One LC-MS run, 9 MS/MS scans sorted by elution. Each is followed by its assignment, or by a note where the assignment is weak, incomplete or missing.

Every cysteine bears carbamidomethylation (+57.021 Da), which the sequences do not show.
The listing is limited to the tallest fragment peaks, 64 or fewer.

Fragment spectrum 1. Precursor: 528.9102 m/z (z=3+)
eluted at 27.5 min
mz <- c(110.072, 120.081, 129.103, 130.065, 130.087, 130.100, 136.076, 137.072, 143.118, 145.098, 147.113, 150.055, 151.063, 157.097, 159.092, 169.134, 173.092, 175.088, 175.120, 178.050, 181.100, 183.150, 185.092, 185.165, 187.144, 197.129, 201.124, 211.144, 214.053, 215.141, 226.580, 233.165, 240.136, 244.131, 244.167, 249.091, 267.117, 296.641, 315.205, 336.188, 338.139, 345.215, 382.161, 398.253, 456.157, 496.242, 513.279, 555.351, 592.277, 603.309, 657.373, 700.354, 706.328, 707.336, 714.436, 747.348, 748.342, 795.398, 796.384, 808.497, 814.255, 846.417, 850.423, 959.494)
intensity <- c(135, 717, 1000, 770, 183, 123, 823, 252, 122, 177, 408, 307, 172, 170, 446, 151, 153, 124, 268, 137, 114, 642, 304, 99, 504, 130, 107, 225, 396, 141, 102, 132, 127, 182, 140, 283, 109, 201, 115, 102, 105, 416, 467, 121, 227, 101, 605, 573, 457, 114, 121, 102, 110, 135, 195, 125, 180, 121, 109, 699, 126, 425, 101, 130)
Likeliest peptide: no peptide assigned

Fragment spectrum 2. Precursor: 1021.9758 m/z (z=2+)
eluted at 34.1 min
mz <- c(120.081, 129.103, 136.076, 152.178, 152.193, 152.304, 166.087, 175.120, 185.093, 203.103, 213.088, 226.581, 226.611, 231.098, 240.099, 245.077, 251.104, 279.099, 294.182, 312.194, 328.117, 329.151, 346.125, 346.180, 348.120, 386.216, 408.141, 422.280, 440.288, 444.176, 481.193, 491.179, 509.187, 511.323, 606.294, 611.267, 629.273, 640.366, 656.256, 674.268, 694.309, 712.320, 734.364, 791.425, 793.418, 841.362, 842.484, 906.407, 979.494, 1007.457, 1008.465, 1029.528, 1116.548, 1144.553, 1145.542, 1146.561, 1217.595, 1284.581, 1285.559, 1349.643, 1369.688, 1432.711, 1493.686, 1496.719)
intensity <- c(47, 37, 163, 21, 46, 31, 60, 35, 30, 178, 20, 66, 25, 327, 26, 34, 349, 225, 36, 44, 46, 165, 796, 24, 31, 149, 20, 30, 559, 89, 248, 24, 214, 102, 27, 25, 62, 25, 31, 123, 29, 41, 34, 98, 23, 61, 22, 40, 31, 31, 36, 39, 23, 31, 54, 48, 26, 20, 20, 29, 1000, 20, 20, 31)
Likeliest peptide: EQEYFETSPEYGHLASR (0.60); or SSYCLCKNGEERRPMR (0.05)
Fragment matches (first sequence): F immonium at 120.08, Y immonium at 136.08, y1 at 175.12, b2-H2O at 240.10, y9 at 1029.53, y10 at 1116.55, y11 at 1217.60

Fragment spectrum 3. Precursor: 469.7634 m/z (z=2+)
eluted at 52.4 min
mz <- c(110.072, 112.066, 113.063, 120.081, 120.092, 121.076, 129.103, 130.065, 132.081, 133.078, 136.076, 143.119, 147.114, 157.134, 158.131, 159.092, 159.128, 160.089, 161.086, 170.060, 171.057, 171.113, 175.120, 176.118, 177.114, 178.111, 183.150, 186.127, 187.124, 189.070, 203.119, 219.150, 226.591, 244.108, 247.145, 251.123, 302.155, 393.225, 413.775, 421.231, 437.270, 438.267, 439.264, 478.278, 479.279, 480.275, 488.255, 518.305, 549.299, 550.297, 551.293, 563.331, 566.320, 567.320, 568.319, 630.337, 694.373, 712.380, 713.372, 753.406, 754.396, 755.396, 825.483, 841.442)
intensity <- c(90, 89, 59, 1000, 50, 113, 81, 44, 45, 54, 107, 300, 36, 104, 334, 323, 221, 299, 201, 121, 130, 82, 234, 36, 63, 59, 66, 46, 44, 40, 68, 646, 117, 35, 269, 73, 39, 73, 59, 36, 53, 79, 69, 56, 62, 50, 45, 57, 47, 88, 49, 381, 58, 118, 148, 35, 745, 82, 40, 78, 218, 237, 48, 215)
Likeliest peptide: KGGFASIMK (0.25)
Fragment matches: F immonium at 120.08, y1-H2O at 129.10, y1 at 147.11, a2 at 158.13, b2 at 186.13, y4 at 478.28, y5 at 549.30, y7 at 753.41

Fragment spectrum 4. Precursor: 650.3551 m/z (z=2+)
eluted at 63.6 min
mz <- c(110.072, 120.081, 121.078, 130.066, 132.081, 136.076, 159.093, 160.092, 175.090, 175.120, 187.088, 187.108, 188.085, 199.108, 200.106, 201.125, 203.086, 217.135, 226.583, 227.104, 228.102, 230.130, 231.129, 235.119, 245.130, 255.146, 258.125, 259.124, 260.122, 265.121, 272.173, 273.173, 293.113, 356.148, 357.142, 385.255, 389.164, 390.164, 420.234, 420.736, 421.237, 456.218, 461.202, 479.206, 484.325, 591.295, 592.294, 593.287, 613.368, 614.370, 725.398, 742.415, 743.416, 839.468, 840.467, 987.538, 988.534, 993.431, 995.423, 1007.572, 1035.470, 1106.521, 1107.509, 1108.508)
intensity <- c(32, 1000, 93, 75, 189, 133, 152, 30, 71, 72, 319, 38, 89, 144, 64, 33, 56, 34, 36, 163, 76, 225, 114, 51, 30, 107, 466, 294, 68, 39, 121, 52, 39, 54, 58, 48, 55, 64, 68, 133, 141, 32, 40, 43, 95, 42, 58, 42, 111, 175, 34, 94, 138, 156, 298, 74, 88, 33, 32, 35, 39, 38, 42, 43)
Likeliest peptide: WKPKQCSLPR (0.25)
Fragment matches: W immonium at 159.09, y1 at 175.12, y2-NH3 at 255.15, y2 at 272.17, y3 at 385.26

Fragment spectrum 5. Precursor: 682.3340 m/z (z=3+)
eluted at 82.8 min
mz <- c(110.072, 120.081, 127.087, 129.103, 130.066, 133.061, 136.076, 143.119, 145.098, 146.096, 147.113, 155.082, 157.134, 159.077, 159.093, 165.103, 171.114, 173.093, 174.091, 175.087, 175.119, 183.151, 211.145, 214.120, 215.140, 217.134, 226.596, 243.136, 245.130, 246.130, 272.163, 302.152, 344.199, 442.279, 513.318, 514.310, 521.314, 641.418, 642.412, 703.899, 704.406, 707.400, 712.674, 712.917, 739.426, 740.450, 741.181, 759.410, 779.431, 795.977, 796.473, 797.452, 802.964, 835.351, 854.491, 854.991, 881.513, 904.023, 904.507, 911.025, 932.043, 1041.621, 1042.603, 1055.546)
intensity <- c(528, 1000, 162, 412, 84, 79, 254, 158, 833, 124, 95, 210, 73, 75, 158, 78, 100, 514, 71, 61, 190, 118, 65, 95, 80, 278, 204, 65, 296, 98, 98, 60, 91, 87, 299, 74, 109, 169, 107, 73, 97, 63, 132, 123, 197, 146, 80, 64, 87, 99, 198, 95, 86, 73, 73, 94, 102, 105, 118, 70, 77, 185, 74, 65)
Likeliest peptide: no reliable match

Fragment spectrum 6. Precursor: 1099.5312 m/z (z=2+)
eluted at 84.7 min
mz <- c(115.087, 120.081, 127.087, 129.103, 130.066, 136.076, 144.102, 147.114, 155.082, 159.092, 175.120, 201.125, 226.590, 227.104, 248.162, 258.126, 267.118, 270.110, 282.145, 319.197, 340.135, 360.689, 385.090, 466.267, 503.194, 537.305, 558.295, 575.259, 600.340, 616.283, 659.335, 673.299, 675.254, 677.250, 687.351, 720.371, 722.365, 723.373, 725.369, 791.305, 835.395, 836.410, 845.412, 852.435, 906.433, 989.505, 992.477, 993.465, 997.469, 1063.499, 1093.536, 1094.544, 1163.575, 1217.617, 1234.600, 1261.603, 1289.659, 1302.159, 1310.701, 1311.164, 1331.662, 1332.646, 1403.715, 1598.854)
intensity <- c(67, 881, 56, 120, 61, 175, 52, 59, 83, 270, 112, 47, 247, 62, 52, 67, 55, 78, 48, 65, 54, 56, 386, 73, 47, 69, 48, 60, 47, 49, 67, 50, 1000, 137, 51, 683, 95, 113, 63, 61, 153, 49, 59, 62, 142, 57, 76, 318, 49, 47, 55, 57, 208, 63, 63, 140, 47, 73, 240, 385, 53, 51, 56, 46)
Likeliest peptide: none found

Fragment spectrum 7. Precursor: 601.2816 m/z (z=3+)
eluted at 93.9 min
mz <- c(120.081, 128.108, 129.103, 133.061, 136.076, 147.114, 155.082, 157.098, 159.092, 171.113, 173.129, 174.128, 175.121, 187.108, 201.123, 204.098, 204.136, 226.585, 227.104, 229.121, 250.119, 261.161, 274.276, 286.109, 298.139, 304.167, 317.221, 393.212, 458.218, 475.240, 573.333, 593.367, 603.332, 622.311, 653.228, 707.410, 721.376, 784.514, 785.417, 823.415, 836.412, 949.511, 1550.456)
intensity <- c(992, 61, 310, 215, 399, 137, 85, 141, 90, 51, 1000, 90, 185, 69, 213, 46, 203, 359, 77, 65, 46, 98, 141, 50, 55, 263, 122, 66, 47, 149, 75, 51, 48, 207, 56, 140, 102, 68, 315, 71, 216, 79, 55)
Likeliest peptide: ECSFESLLDVFWNR (0.90)
Modified residues: only the fixed ones; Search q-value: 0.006
Fragment matches: F immonium at 120.08, W immonium at 159.09, y1 at 175.12, y3-NH3 at 458.22, y3 at 475.24, y4 at 622.31, b5 at 653.23, y5 at 721.38, y6 at 836.41

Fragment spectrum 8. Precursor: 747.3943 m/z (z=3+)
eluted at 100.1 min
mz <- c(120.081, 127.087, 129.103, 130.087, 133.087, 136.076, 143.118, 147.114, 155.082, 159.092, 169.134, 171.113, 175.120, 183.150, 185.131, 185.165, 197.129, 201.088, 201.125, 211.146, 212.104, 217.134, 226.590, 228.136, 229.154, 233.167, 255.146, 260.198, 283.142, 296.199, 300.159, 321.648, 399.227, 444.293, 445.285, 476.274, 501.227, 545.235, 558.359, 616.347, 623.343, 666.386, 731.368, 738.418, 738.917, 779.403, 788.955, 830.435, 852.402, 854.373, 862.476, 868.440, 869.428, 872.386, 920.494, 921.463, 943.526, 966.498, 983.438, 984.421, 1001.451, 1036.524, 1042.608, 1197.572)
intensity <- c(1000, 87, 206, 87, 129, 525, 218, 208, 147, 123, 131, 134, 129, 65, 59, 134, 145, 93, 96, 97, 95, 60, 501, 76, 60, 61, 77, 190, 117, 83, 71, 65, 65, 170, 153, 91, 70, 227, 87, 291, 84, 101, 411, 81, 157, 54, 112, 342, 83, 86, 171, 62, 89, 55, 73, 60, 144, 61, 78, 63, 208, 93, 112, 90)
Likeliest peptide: MPTFFETFPVVLVDGDGIVR at M+1 (0.90)
Modified residues: none
Fragment matches: F immonium at 120.08, y1 at 175.12, int PVV at 296.20, y6-NH3 2+ at 300.16, y4 at 444.29, y6 at 616.35, y7 at 731.37, y8 at 830.44, b7 at 854.37, y9 at 943.53, b8-H2O at 983.44, b8 at 1001.45, y10 at 1042.61, b10 at 1197.57

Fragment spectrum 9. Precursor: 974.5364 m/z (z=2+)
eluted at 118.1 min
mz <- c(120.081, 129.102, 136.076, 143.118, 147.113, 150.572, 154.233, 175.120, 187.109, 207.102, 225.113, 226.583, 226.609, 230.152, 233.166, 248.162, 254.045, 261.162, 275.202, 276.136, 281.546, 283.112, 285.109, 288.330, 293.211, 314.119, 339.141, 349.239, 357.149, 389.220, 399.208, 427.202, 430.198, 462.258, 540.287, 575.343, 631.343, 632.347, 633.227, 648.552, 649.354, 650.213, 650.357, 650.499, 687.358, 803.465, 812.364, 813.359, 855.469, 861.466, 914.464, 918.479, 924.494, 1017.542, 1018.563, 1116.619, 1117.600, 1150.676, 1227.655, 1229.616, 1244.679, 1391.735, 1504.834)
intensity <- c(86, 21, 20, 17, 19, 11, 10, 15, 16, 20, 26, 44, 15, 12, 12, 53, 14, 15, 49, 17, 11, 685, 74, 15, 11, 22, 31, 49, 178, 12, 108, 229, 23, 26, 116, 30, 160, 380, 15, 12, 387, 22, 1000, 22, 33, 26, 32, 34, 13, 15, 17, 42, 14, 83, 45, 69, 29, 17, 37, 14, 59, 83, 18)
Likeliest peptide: CIGLLFQVVDDILDVTK (0.90)
Modified residues: only the fixed ones; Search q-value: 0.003
Fragment matches: F immonium at 120.08, y1-H2O at 129.10, y1 at 147.11, y2-H2O at 230.15, y2 at 248.16, y4 at 462.26, y5 at 575.34, y8 at 918.48, y9 at 1017.54, y10 at 1116.62, y11-NH3 at 1227.66, y11 at 1244.68, y12 at 1391.74, y13 at 1504.83

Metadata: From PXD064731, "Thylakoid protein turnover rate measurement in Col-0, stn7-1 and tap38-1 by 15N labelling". The sample was prepared from Arabidopsis thaliana. The peptides result from digestion with trypsin. The spectra come from Orbitrap Exploris 240, and fragmentation was by HCD.